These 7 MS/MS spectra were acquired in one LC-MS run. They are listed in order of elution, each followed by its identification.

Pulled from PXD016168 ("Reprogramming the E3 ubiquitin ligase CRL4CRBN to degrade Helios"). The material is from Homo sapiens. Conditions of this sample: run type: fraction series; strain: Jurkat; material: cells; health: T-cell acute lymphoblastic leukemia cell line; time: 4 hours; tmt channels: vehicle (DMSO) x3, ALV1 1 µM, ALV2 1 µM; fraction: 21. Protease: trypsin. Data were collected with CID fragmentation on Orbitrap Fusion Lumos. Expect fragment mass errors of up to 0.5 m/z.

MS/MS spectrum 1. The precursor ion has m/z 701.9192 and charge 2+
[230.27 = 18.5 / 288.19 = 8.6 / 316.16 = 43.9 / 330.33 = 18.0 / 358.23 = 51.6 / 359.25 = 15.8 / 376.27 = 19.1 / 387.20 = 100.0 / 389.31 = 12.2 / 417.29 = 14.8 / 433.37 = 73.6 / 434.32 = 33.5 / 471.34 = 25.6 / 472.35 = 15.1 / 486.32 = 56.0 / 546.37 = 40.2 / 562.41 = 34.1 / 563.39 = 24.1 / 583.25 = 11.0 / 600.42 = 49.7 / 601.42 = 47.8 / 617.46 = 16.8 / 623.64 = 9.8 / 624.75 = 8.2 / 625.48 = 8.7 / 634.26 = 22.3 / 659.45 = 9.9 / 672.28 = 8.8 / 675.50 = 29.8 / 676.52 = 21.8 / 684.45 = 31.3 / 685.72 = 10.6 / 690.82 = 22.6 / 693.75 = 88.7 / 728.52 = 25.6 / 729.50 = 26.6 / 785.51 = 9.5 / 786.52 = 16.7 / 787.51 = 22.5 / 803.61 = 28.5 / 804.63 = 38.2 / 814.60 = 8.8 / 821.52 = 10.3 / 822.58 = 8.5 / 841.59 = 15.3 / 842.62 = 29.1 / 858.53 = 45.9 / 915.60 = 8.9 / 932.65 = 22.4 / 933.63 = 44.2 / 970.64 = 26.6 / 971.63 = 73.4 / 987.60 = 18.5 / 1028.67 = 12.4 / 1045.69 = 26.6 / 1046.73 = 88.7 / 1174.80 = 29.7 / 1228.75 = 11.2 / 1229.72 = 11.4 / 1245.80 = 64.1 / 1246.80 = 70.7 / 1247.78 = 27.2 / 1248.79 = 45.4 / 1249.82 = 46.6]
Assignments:
433.37: y2+
358.23: b1+
600.42: b3+
562.41: y3+
675.50: y4+
803.61: y5+
1045.69: y7+
970.64: b6+
471.34: b2+
728.52: b4+
932.65: y6+
376.27: y1+
330.33: a1+
786.52: y5-NH3+
359.25: b1+ iso1
841.59: b5+
1028.67: y7-NH3+
785.51: y5-H2O+
915.60: y6-NH3+
Peptide: (tmt)-QLEQLEGK(tmt)
Estimated probability: 0.99

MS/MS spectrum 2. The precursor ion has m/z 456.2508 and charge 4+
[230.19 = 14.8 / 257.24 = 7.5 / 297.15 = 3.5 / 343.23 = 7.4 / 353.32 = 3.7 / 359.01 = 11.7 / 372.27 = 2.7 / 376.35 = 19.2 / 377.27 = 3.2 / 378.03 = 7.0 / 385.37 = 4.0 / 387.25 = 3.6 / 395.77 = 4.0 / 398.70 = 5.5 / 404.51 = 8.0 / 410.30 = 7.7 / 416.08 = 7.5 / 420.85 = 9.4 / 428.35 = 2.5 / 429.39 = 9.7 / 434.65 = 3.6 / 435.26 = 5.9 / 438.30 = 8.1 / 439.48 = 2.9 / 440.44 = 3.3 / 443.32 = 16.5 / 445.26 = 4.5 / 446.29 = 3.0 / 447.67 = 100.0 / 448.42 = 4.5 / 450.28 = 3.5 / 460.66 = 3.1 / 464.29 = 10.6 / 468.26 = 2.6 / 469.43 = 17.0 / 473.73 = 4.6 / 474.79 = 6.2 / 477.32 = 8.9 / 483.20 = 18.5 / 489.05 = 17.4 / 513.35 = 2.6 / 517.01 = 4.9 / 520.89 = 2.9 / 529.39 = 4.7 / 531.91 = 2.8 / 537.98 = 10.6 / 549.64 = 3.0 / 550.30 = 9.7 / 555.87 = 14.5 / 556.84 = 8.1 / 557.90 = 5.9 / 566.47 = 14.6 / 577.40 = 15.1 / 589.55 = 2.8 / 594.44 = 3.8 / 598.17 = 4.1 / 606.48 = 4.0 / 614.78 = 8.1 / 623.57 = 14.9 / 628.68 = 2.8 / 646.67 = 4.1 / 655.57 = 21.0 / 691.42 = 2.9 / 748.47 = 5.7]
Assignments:
655.57: b9++
376.35: y1+
469.43: y5++
443.32: b6++
577.40: b3+
623.57: y8++
566.47: y7++
537.98: y6++
464.29: b2+
748.47: b5+
691.42: b4+
513.35: y2+
Peptide: (tmt)-FSINGHFYNHK(tmt)
Estimated probability: 0.99

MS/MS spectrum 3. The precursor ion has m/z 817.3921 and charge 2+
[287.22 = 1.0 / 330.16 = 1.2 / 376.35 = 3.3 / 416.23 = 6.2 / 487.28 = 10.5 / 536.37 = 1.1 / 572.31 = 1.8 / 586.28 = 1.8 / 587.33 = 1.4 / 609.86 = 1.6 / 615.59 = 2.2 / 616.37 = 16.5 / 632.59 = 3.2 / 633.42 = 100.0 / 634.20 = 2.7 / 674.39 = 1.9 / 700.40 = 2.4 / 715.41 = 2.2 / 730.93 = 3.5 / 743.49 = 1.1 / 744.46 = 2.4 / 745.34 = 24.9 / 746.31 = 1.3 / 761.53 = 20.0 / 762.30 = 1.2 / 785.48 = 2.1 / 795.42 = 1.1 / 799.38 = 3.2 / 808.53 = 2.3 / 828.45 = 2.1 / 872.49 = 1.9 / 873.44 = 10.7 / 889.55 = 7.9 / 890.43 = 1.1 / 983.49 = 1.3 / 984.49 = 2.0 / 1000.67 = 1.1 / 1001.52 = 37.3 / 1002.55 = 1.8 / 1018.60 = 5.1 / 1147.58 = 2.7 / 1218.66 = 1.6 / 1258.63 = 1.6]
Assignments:
633.42: y3+
1001.52: b8+
745.34: b6+
761.53: y4+
616.37: b5+
873.44: b7+
487.28: b4+
889.55: y5+
416.23: b3+
1018.60: y6+
730.93: y10++
376.35: y1+
1147.58: y7+
744.46: y4-NH3+
808.53: precursor-H2O++
1002.55: b8+ iso1
746.31: b6+ iso1
983.49: b8-H2O+
536.37: y2+
890.43: y5+ iso1
287.22: b2+
Peptide: (ac)-MIEAEEQQPC(cam)K(tmt)
Estimated probability: 0.99

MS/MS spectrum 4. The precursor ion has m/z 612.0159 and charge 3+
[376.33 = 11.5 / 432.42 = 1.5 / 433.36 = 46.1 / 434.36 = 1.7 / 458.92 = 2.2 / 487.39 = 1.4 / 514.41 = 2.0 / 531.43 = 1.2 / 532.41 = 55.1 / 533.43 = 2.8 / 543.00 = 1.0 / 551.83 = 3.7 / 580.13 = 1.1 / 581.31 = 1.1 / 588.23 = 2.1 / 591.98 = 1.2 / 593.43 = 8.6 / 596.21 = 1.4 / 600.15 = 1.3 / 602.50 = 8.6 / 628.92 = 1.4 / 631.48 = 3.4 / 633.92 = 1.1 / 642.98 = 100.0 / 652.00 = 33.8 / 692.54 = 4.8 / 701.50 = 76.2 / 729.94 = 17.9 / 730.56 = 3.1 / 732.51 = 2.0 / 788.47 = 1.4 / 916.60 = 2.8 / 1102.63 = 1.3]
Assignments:
642.98: b12-H2O++
701.50: b13++
532.41: y3+
433.36: y2+
652.00: b12++
729.94: b14++
376.33: y1+
593.43: b11-H2O++
602.50: b11++
692.54: b13-H2O++
551.83: b10++
631.48: y4+
916.60: b8+
533.43: y3+ iso1
458.92: b8++
514.41: y3-H2O+
434.36: y2+ iso1
788.47: b6+
1102.63: b10+
Peptide: (tmt)-AASTDLGAGETVVGK(tmt)
Estimated probability: 0.99

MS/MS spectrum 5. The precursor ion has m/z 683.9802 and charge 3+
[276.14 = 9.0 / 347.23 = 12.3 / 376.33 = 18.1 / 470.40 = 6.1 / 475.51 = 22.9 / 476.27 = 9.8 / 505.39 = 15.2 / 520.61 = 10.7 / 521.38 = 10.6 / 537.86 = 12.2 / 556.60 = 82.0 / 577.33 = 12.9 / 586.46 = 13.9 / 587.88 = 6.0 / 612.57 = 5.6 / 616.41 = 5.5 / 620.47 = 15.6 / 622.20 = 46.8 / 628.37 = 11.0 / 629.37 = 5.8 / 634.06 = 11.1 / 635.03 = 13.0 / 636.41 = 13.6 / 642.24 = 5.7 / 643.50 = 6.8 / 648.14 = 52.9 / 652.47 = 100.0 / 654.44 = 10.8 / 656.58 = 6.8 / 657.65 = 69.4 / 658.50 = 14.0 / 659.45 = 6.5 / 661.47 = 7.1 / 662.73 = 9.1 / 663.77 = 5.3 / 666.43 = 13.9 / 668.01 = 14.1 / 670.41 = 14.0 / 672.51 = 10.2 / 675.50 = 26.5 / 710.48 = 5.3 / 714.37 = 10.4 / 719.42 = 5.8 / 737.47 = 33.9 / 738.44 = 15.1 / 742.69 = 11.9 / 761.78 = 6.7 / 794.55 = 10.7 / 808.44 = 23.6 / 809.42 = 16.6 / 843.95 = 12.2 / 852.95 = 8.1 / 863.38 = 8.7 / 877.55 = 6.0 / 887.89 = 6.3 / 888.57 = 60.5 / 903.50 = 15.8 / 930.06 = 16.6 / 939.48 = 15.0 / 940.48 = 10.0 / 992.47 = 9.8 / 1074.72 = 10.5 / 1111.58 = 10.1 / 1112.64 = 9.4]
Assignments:
556.60: b8++
657.65: b10++
622.20: b9++
737.47: y6+ or b11++
808.44: y7+
939.48: y8+
577.33: y5+
347.23: y3+
1111.58: b8+
940.48: y8+ iso1
470.40: y8++
877.55: b6+
719.42: y6-H2O+
616.41: b4+
Peptide: (tmt)-SGEITC(cam)YAMAC(cam)TETAR
Estimated probability: 0.90

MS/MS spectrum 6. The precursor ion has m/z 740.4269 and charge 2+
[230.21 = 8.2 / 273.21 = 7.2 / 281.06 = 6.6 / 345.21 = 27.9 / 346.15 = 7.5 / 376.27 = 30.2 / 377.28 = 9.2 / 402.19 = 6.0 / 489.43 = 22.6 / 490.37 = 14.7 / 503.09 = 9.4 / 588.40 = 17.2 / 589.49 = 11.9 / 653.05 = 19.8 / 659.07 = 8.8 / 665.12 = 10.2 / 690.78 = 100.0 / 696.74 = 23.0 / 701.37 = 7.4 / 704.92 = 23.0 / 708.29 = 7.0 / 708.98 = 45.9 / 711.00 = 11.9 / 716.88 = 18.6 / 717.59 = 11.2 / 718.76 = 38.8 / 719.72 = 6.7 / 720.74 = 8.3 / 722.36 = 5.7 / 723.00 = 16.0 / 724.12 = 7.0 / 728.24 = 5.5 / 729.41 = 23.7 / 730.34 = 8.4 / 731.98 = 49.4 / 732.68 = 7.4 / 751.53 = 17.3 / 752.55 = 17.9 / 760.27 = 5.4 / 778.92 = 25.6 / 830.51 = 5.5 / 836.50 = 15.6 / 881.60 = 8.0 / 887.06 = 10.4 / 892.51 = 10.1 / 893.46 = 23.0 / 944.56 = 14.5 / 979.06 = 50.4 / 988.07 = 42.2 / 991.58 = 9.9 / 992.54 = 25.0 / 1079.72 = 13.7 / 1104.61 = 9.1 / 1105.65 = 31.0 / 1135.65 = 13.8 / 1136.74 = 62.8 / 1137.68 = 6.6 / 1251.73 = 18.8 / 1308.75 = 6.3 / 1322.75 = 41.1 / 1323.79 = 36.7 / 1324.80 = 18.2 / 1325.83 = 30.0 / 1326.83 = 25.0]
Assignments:
376.27: y1+
345.21: b1+
729.41: b5+
489.43: y2+
751.53: y4+
588.40: y3+
1135.65: y8+
892.51: b6+
991.58: b7+
377.28: y1+ iso1
1104.61: b8+
730.34: b5+ iso1
701.37: a5+
402.19: b2+
Peptide: (tmt)-DGPTEYVLK(tmt)
Estimated probability: 0.99

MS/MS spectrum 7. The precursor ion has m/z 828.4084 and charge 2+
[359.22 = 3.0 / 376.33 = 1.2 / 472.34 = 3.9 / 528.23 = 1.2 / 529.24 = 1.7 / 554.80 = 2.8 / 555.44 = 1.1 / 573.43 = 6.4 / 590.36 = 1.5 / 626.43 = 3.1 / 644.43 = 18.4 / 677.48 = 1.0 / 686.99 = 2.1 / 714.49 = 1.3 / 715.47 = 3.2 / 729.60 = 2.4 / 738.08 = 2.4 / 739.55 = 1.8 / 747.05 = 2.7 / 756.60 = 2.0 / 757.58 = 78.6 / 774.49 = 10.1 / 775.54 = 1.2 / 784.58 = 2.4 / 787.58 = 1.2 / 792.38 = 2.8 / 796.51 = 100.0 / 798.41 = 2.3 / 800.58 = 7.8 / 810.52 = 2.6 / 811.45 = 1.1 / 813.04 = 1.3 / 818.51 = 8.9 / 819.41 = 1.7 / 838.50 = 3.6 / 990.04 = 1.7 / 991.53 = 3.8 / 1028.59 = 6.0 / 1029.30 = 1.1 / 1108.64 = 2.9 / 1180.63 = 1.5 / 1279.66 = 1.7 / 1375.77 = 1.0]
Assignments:
818.51: y8+
800.58: y8-H2O+
838.50: b5+
359.22: y3+
810.52: a5+
819.41: y8+ iso1
Peptide: (tmt)-M(ox)VC(cam)SDSPFAGALR
Estimated probability: 0.90